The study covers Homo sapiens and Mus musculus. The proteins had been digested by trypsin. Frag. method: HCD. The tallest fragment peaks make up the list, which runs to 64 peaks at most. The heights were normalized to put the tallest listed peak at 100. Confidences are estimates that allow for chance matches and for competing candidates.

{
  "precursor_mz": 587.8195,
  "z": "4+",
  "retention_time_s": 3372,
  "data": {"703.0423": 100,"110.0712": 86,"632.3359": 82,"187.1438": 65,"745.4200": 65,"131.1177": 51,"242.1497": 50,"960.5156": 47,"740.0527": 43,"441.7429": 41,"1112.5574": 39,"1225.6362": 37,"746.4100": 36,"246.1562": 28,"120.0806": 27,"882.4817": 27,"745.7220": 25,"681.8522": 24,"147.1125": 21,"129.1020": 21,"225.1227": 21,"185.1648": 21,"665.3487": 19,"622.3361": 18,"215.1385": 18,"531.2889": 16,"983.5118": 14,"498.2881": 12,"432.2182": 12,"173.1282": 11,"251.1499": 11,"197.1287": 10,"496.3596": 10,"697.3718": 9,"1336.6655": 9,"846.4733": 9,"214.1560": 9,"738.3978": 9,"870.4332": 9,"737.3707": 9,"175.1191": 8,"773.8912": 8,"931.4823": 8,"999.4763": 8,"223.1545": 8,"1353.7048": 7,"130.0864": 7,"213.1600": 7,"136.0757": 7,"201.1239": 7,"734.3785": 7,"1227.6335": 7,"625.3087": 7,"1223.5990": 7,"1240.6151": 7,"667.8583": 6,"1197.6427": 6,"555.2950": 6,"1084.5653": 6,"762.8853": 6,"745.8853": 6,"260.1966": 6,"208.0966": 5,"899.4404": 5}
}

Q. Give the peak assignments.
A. 175.1191 y_1 +R, 246.1562 y_2 +A, 432.2182 y_4 +GE, 531.2889 y_5 +V, 632.3359 y_6 +T, 745.4200 y_7 +I, 882.4817 y_8 +H, 441.7429 y_8^2, 498.2881 y_9^2 +I, 762.8853 y_14^2, 622.3361 y_17^3 +IRA, 665.3487 y_18^3 +E, 703.0423 y_19^3 +L, 745.7220 y_20^3 +Q, 242.1497 b_2 +LQ, 1353.7048 b_12, 225.1227 b_2-17, 1336.6655 b_12-17, 214.1560 a_2, 173.1282 internal-TV-28, 187.1438 internal-IT-28, 197.1287 internal-IT-18, 201.1239 internal-TV, 215.1385 internal-IT, 223.1545 internal-IH-28, 251.1499 internal-IH, 110.0712 H immonium

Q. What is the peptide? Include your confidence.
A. LQLEIRAPTSDEIHITVGEAR, very high

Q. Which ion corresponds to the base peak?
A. The peak at m/z 703.0423 comes from y_19^3, that is, the last 19 residues (LEIRAPTSDEIHITVGEAR), charge 3+.

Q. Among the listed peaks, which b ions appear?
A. b2 and b12.

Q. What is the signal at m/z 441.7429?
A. That's y_8^2 at m/z 441.7429, in other words the last 8 residues (HITVGEAR), charge 2+.